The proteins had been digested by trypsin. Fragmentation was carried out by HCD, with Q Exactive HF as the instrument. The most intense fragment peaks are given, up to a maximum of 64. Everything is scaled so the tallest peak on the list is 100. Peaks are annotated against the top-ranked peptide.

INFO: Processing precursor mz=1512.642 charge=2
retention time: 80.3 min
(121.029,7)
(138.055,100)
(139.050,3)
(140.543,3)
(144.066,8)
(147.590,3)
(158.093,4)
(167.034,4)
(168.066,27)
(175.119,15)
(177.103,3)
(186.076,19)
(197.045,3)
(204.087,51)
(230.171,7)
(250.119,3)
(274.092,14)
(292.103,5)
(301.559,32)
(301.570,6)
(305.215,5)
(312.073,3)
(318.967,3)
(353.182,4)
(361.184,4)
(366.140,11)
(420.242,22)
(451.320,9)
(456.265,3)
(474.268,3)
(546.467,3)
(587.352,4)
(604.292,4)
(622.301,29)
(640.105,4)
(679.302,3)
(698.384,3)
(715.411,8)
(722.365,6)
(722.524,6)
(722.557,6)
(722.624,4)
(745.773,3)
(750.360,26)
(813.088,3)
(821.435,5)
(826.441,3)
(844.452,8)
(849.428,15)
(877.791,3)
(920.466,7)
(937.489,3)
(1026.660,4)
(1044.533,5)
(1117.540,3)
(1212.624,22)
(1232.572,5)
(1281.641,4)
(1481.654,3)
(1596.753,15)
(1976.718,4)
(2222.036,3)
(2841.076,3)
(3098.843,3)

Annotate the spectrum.
ion	m/z
y1-NH3	158.093
y1	175.119
cleaved tag	305.215
y3	361.184
b1	420.242
y4	474.268
y5	587.352
b3-H2O	604.292
b3	622.301
y6-NH3	698.384
y6	715.411
a4	722.365
b4	750.360
a5	821.435
y7-H2O	826.441
y7	844.452
b5	849.428
b6	920.466
y9	1044.533
b8-H3PO4	1117.540
y11	1212.624
b9-H3PO4	1232.572
y12-H3PO4	1281.641
y15-H3PO4	1596.753

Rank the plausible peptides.
[+304.2071]-DSDQVAQS[+79.9663]DGEES[+79.9663]PAAEEQLLGER, confident

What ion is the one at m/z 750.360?
The ion b4 accounts for m/z 750.360: the first 4 residues (DSDQ), charge 1+.

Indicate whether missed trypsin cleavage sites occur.
Missed sites: 0.

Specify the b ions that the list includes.
b1, b3, b4, b5 and b6.

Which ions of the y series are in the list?
y1, y3, y4, y5, y6, y7, y9 and y11.